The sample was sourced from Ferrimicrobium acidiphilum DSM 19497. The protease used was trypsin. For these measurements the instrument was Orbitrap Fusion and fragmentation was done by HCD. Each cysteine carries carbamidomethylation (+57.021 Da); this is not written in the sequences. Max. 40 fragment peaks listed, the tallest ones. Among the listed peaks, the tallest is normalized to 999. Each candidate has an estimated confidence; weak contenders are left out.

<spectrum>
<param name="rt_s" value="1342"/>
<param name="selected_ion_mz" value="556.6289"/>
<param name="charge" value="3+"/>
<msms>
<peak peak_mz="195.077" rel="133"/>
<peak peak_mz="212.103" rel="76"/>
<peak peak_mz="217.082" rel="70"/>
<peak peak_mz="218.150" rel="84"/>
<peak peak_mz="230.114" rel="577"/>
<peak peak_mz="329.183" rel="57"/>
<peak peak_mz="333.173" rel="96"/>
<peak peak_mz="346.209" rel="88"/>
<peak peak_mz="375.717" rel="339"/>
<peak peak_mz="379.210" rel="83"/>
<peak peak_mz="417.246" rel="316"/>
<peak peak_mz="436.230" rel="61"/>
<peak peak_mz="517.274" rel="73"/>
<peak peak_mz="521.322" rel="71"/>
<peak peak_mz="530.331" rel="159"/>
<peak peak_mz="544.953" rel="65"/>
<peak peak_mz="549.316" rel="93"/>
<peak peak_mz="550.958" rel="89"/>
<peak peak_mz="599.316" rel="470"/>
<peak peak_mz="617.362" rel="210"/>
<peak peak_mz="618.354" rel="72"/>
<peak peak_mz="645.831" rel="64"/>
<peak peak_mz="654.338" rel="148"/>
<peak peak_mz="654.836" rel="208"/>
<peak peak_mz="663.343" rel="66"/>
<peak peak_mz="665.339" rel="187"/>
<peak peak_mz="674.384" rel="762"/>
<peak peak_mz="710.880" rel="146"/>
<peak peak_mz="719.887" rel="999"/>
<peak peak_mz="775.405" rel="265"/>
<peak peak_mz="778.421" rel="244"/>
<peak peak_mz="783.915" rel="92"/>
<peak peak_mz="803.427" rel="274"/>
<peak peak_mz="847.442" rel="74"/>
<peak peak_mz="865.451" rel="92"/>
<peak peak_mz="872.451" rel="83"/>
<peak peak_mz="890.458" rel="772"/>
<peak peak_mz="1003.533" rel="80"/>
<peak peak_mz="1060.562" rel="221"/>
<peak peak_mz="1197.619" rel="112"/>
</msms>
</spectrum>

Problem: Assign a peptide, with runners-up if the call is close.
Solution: TQIQHGISEGSLAQAK
How sure: 0.99

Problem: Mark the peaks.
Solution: 212.10 [b_2-H2O], 217.08 [int. SE], 218.15 [y_2], 230.11 [b_2], 329.18 [y_3-NH3], 333.17 [b_6^2], 346.21 [y_3], 379.21 [int. IQH], 417.25 [y_4], 436.23 [int. IQHG], 530.33 [y_5], 550.96 [precursor-NH3^3], 599.32 [y_12^2], 617.36 [y_6], 654.34 [y_13-H2O^2], 654.84 [y_13-NH3^2], 663.34 [y_13^2], 665.34 [b_6], 674.38 [y_7], 710.88 [y_14-H2O^2], 719.89 [y_14^2], 775.41 [y_15-NH3^2], 778.42 [b_7], 783.92 [y_15^2], 803.43 [y_8], 847.44 [b_8-H2O], 865.45 [b_8], 872.45 [y_9-H2O], 890.46 [y_9], 1003.53 [y_10], 1060.56 [y_11], 1197.62 [y_12]

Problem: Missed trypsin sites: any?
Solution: The peptide contains none.